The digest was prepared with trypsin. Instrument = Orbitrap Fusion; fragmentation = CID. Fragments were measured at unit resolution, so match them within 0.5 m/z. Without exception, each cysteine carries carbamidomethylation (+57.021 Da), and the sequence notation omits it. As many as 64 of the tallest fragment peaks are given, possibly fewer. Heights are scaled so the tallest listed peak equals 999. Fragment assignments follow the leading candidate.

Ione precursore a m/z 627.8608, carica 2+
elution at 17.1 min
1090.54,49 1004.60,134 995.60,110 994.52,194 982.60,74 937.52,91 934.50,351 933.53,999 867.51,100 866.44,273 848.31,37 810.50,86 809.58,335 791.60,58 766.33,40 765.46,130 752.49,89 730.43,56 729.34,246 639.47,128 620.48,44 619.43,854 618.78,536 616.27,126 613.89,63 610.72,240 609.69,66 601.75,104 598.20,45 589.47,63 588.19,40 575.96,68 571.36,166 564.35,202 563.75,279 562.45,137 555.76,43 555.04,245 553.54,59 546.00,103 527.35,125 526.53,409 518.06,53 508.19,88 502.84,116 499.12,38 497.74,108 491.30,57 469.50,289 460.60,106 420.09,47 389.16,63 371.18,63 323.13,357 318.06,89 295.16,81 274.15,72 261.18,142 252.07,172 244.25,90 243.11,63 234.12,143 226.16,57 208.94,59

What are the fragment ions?
243.11 (y2-H2O) | 261.18 (y2) | 318.06 (b3) | 371.18 (y3-H2O) | 389.16 (y3) | 469.50 (y8++) | 508.19 (y4-H2O) | 526.53 (y4) | 527.35 (y4 isotope) | 555.04 (b10++) | 562.45 (y10++) | 598.20 (b6-H2O) | 616.27 (b6) | 618.78 (p-H2O++) | 639.47 (y5) | 729.34 (b7) | 730.43 (b7 isotope) | 752.49 (y6) | 809.58 (y7) | 810.50 (y7 isotope) | 848.31 (b8-H2O) | 866.44 (b8) | 867.51 (b8 isotope) | 937.52 (y8) | 994.52 (b9) | 995.60 (b9 isotope) | 1090.54 (b10-H2O)

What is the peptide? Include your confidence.
1) MADKGIIHKNK [99%]

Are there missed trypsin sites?
2 (after K4 and K9).

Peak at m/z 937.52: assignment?
m/z 937.52 is identified as y8, representing the last 8 residues (KGIIHKNK), charge 1+.

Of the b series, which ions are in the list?
b3, b6, b7, b8, b9 and b10.

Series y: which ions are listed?
y2, y3, y4, y5, y6, y7, y8 and y10.